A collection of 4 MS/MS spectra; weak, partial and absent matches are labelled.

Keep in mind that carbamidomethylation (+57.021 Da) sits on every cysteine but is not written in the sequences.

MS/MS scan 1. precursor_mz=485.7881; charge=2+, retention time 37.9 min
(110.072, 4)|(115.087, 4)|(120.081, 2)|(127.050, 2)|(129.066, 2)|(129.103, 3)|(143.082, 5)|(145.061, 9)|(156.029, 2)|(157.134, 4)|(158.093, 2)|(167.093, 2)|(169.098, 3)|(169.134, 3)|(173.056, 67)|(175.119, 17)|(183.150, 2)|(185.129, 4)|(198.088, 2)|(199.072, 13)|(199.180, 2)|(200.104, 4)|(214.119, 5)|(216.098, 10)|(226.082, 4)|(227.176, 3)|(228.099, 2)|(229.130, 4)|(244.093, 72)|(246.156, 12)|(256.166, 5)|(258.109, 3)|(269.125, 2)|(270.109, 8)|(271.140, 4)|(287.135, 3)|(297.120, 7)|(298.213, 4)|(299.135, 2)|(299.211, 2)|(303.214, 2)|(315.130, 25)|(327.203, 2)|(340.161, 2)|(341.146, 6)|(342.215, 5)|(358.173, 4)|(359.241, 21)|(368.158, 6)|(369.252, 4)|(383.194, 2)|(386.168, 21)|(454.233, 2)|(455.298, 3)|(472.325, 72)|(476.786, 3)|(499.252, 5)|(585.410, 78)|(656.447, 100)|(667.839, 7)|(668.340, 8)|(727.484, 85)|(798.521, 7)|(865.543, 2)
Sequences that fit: {"DGAAAILLAR": 0.99}
Calculated mass: 969.5607 Da; Protein match: 3-ketoacyl-CoA thiolase, peroxisomal (ACAA1, P09110)
Peak annotations: 115.087 [internal-AA-CO], 129.066 [internal-GA], 143.082 [internal-AA], 145.061 [a2], 157.134 [internal-AI-CO], 158.093 [y1-NH3], 173.056 [b2], 175.119 [y1], 185.129 [internal-AI], 199.180 [internal-IL-CO], 200.104 [internal-GAA], 214.119 [internal-AAA], 216.098 [a3], 226.082 [b3-H2O], 227.176 [internal-IL], 229.130 [y2-NH3], 244.093 [b3], 246.156 [y2], 256.166 [internal-AAI], 271.140 [internal-GAAA], 287.135 [a4], 297.120 [b4-H2O], 298.213 [internal-AIL], 315.130 [b4], 327.203 [internal-AAAI], 342.215 [y3-NH3], 358.173 [a5], 359.241 [y3], 368.158 [b5-H2O], 369.252 [internal-AAIL], 386.168 [b5], 455.298 [y4-NH3], 472.325 [y4], 476.786 [precursor-H2O++], 499.252 [b6], 585.410 [y5], 656.447 [y6], 727.484 [y7], 798.521 [y8]

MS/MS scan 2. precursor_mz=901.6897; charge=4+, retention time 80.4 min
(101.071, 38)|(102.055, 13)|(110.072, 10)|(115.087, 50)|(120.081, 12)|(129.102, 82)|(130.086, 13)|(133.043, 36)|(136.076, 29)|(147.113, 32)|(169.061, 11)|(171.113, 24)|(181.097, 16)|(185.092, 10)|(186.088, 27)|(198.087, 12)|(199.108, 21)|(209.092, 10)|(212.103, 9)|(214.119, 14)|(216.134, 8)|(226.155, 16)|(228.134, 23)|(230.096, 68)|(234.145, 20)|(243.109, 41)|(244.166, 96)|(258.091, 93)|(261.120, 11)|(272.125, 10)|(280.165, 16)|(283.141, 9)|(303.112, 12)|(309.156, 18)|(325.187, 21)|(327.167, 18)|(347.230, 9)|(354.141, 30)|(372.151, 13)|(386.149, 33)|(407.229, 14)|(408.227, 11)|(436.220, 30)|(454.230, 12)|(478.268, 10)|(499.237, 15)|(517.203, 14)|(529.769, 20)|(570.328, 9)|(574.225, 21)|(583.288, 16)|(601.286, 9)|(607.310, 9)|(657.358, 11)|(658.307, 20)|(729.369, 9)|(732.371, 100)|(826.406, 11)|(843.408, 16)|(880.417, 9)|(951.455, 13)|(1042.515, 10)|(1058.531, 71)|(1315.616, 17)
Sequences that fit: {"EPVQFKDCGSVDGVIKEVNVSPCPTQPCQLSK at M+1": 0.60, "other": 0.40}
Peak annotations: 101.071 [Imm-Q], 102.055 [a1], 120.081 [Imm-F], 129.102 [y1-H2O], 130.086 [y1-NH3], 133.043 [Imm-C(cam)], 147.113 [y1], 199.108 [a2], 209.092 [b2-H2O], 216.134 [y2-H2O], 234.145 [y2], 272.125 [internal-VDG], 309.156 [y5-H2O++], 325.187 [internal-PVQ], 327.167 [internal-PTQ], 347.230 [y3], 386.149 [internal-QPC], 436.220 [b4-H2O], 454.230 [b4], 499.237 [internal-PCQL], 529.769 [y9++], 583.288 [b5-H2O], 658.307 [y11++], 732.371 [y6], 826.406 [b7-H2O], 843.408 [y7-NH3], 1042.515 [b19-H2O++], 1058.531 [y9], 1315.616 [y11]

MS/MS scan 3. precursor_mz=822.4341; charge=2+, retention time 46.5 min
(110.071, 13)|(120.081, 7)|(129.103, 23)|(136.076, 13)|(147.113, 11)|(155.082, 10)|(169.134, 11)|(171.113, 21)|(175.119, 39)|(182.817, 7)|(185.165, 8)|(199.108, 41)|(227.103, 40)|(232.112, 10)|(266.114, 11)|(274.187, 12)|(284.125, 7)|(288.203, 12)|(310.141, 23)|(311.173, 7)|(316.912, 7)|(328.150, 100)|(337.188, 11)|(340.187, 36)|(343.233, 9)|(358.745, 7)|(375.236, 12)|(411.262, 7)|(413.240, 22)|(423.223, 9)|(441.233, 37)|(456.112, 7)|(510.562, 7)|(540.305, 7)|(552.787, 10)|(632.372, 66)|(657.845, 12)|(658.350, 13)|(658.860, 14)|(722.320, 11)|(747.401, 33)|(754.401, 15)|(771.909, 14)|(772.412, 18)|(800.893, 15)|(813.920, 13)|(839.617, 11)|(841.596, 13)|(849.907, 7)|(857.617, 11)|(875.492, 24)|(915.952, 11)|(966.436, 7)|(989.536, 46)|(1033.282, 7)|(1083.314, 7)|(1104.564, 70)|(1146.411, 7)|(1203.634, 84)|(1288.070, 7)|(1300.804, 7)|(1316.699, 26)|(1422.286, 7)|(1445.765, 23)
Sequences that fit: {"TPEIVDNKDGTVTVR": 0.99}
Calculated mass: 1642.8526 Da; Protein match: Filamin-B (FLNB, O75369)
Peak annotations: 171.113 [a2], 175.119 [y1], 199.108 [b2], 227.103 [internal-PE], 274.187 [y2], 310.141 [b3-H2O], 328.150 [b3], 340.187 [internal-PEI], 375.236 [y3], 413.240 [a4], 423.223 [b4-H2O], 441.233 [b4], 540.305 [b5], 552.787 [y10++], 632.372 [y6], 658.860 [y12++], 747.401 [y7], 771.909 [y14++], 772.412 [y14++ M+1], 813.920 [precursor-NH3++], 875.492 [y8], 989.536 [y9], 1104.564 [y10], 1203.634 [y11], 1445.765 [y13]

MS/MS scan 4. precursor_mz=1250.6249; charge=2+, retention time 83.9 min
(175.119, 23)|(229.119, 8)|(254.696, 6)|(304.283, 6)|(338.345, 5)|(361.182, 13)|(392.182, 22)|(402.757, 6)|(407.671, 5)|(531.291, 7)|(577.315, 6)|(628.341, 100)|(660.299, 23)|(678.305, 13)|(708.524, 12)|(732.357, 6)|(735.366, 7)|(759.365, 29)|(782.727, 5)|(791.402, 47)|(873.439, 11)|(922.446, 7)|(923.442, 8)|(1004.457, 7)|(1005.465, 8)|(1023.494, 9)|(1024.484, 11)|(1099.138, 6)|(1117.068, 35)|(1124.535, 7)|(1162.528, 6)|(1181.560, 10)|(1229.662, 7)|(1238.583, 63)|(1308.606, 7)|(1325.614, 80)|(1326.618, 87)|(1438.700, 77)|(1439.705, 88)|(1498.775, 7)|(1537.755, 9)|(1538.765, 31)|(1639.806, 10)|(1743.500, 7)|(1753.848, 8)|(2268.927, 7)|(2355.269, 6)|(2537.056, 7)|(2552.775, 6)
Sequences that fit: {"RKDLYAN[Deamidated]TVLSGGTTMYPGIADR": 0.70, "R[Deamidated]KDLYANTVLSGGTTMYPGIADR": 0.25}
The peaks do not settle the modification site.
Peak annotations (first sequence): 175.119 [y1], 229.119 [internal-DL], 361.182 [y3], 392.182 [internal-DLY], 531.291 [y5], 628.341 [y6], 791.402 [y7], 922.446 [y8], 1023.494 [y9], 1124.535 [y10], 1181.560 [y11], 1238.583 [y12], 1325.614 [y13], 1326.618 [y13 M+1], 1438.700 [y14], 1439.705 [y14 M+1], 1537.755 [y15], 1753.848 [y17]

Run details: Source species: Homo sapiens. Spectra were acquired by HCD fragmentation.